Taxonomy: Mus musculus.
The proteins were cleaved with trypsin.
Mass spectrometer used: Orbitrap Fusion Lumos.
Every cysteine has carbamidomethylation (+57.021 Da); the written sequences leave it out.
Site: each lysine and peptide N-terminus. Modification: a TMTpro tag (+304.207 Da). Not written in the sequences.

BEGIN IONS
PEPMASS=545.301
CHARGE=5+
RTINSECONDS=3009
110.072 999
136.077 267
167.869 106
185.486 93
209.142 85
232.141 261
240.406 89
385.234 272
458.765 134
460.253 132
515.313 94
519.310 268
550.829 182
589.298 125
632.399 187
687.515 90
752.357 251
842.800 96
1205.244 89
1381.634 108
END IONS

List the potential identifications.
{"VDLHFIALVHVDGHLYELDGR": "almost certain"}

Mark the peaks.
[(232.141, "y_2"), (460.253, "y_4"), (589.298, "y_5"), (752.357, "y_6"), (519.310, "b_2"), (632.399, "b_3"), (385.234, "b_4^2"), (458.765, "b_5^2"), (515.313, "b_6^2"), (550.829, "b_7^2"), (110.072, "imm H"), (136.077, "imm Y")]

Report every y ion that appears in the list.
y2, y4, y5 and y6.

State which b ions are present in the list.
b2, b3, b4, b5, b6 and b7.

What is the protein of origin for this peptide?
Ubiquitin carboxyl-terminal hydrolase isozyme L3 (Uchl3, Q9JKB1), residues 166 to 186.

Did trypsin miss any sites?
Zero missed sites.